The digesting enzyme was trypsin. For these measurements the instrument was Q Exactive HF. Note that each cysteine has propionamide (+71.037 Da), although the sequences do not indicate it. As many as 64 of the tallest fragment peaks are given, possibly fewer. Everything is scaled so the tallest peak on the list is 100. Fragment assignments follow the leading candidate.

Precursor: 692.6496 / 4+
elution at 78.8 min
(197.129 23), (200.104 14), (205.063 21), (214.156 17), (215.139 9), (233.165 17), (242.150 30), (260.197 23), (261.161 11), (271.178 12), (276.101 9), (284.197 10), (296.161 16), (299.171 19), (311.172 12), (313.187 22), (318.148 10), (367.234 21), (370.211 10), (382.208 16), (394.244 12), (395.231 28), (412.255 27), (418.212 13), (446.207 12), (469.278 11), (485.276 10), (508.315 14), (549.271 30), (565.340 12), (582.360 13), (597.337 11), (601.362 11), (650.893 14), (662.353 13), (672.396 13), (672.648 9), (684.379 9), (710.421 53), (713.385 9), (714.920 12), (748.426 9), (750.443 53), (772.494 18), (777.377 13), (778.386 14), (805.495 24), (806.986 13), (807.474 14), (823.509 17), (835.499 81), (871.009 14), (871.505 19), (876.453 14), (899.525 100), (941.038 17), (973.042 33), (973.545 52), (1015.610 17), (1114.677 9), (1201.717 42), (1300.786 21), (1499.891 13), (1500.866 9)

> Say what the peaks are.
260.197 -> y2 +LK; 772.494 -> y7; 1015.610 -> y9 +DK; 508.315 -> y9²⁺; 1114.677 -> y10 +V; 1201.717 -> y11 +S; 601.362 -> y11²⁺; 1300.786 -> y12 +V; 650.893 -> y12²⁺; 714.920 -> y13²⁺ +Q; 1499.891 -> y14 +A; 750.443 -> y14²⁺; 806.986 -> y15²⁺ +I; 835.499 -> y16²⁺ +G; 871.009 -> y17²⁺ +A; 899.525 -> y18²⁺ +G; 973.042 -> y19²⁺ +M[+15.9949]; 748.426 -> y23³⁺; 242.150 -> b2 +QL; 313.187 -> b3 +A; 412.255 -> b4 +V; 582.360 -> b6 +LG; 710.421 -> b8 +AG; 823.509 -> b9 +L; 941.038 -> y19-CH4SO²⁺; 296.161 -> b3-NH3; 394.244 -> b4-H2O; 395.231 -> b4-NH3; 565.340 -> b6-NH3; 805.495 -> b9-H2O; 214.156 -> a2; 197.129 -> TI-H2O internal; 200.104 -> AQ internal; 205.063 -> M[+15.9949]G internal; 215.139 -> TI internal; 276.101 -> M[+15.9949]GA internal; 284.197 -> LAV internal; 299.171 -> AQV internal; 318.148 -> GLM[+15.9949] internal; 370.211 -> GIAQ internal; 871.505 -> y17²⁺ M+1; 973.545 -> y19²⁺ M+1

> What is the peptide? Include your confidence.
QLAVLGAGLM[+15.9949]GAGIAQVSVDKGLQTILK - 99%

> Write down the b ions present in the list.
b2, b3, b4, b6, b8 and b9.